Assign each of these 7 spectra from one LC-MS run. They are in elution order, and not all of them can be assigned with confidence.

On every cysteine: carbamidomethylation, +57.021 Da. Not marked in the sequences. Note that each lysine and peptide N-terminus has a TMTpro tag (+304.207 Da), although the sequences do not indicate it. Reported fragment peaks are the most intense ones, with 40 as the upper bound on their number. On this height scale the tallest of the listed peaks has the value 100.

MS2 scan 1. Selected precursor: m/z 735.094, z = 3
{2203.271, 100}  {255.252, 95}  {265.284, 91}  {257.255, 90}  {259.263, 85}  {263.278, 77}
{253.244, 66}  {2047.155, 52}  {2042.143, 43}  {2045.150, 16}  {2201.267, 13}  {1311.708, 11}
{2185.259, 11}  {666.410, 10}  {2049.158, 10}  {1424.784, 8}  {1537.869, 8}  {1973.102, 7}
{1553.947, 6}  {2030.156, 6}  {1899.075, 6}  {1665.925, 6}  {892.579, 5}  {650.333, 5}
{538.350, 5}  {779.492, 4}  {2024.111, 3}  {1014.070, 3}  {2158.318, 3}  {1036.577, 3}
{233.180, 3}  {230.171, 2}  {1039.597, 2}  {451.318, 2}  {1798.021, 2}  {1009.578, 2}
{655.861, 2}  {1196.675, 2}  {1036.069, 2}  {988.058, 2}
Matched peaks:
y1 +K: 451.32
y2 +S: 538.35
y3 +Q: 666.41
y4 +I: 779.49
y5 +L: 892.58
y8 +NKD: 1553.95
y10 +ED: 1798.02
b3 +TED: 650.33
b5 +NK: 1196.68
b6 +D: 1311.71
b7 +L: 1424.78
b8 +I: 1537.87
b9 +Q: 1665.93
prec: 2203.27
Rank 1: TEDNKDLIQSK (strong, 90%)
Modifications: only the fixed ones | Molecular formula: C77[13C]21H166N18[15N]6O31 | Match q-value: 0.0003

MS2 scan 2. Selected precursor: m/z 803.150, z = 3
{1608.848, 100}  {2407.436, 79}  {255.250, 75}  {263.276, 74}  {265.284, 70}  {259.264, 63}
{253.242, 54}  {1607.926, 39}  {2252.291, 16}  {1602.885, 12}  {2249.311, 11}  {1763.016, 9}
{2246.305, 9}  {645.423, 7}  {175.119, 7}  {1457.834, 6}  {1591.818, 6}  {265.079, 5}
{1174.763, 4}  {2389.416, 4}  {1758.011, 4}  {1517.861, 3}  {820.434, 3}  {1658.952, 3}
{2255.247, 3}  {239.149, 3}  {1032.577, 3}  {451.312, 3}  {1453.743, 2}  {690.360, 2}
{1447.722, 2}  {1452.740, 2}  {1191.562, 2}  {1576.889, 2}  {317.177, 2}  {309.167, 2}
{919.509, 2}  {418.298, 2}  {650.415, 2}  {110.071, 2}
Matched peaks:
y1 +K: 451.31
y3 +AQ: 650.42
y10: 1763.02
b3 +QIV: 645.42
b5 +PK: 1174.76
b9: 1658.95
b10 +V: 1758.01
prec: 2407.44
Rank 1: QIVPKPEEEVAQK (weak, 45%)

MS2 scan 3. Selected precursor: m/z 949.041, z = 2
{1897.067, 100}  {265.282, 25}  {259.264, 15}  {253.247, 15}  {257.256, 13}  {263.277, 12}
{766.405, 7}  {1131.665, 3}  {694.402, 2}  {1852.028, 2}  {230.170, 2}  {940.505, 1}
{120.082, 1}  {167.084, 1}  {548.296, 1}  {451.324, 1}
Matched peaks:
y1 +K: 451.32
y3 +EN: 694.40
y7: 1131.67
b3 +EGG: 548.30
b5 +FA: 766.41
prec: 1897.07
imm F: 120.08
Rank 1: EGGFAPNILENK (strong, 85%)
Modifications: only the fixed ones | Molecular formula: C73[13C]14H139N17[15N]4O25 | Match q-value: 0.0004

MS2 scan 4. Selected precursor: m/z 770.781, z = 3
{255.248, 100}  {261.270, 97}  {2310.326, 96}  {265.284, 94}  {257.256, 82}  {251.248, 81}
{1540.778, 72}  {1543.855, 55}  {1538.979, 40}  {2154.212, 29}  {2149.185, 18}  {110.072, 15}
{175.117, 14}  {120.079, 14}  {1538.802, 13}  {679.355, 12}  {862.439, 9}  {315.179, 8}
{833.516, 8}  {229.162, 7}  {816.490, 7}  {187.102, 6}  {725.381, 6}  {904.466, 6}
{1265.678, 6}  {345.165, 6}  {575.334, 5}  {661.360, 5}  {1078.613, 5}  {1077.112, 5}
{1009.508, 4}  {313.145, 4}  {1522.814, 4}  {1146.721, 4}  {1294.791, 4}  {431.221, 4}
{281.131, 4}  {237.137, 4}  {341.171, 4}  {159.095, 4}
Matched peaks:
y1 +R: 175.12
y4 +PEK: 833.52
y7 +TVL: 1146.72
y11²⁺: 816.49
b4: 679.36
b6 +PQ: 904.47
b9 +LFT: 1265.68
prec: 2310.33
imm F: 120.08
Rank 1: GSETPQLFTVLPEKR (strong, 85%)
Modifications: only the fixed ones | Molecular formula: C92[13C]14H174N22[15N]4O30 | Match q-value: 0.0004

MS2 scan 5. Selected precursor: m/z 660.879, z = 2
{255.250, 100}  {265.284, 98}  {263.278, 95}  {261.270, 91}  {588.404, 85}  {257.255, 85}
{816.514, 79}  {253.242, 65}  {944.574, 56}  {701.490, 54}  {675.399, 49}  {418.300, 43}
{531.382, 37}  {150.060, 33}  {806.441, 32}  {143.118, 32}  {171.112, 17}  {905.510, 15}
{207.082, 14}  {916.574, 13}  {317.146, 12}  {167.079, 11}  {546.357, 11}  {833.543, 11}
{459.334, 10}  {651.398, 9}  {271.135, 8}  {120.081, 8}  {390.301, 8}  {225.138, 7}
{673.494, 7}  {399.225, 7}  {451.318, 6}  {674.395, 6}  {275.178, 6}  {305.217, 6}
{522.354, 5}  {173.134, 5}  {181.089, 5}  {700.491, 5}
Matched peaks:
y1 +M: 150.06
y2 +G: 207.08
b1 +I: 418.30
b2 +I: 531.38
b3 +G: 588.40
b4 +L: 701.49
b5 +D: 816.51
b6 +Q: 944.57
a1: 390.30
a4: 673.49
a6: 916.57
internal IGLD: 399.23
whole tag: 305.22
Rank 1: IIGLDQVAGM (very strong, 99%)
Modifications: only the fixed ones | Molecular formula: C52[13C]7H102N12[15N]2O17S | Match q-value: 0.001

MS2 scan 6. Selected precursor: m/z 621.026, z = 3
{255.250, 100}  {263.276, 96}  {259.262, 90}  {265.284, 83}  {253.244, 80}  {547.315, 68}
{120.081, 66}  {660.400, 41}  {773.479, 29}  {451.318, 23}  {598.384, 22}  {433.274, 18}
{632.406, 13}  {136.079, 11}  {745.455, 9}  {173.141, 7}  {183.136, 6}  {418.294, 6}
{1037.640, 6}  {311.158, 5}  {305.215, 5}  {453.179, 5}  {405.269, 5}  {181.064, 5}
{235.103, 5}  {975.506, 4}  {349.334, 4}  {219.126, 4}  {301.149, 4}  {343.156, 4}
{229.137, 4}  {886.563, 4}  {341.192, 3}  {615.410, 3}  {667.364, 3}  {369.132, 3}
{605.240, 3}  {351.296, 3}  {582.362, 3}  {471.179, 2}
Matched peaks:
y1 +K: 451.32
y2 +F: 598.38
y3 +F: 745.46
y5 +DD: 975.51
b1 +Q: 433.27
b2 +N: 547.32
b3 +L: 660.40
b4 +L: 773.48
b5 +L: 886.56
a3: 632.41
imm F: 120.08
whole tag: 305.22
Rank 1: QNLLLDDFFK (very strong, 99%)
Modifications: only the fixed ones | Molecular formula: C75[13C]14H139N15[15N]4O23 | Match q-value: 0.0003

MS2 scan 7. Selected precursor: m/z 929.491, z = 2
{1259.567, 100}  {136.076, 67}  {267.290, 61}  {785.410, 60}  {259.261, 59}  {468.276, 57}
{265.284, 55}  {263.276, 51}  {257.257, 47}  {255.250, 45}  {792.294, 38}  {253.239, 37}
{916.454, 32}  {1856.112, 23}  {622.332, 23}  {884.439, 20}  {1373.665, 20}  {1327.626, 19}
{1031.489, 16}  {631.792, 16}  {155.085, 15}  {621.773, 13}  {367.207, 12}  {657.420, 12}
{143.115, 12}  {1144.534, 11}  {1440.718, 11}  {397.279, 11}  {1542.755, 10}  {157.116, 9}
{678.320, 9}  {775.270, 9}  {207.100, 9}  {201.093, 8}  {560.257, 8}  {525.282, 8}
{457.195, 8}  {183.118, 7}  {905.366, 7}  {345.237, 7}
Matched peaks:
b1 +Y: 468.28
b4 +PGY: 785.41
b5 +M: 916.45
b7 +NN: 1144.53
b8 +D: 1259.57
b11 +LIG: 1542.76
y13-NH3: 1373.67
internal LIGL: 397.28
imm Y: 136.08
Rank 1: YPGYMNNDLIGLIA (moderate, 75%)

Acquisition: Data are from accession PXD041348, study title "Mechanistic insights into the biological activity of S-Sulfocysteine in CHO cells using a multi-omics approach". The biological material was derived from Cricetulus griseus. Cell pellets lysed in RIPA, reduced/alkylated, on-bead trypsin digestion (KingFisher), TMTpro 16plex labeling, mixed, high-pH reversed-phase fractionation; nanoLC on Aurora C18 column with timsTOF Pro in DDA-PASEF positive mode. Protease used: trypsin. The instrument was timsTOF Pro.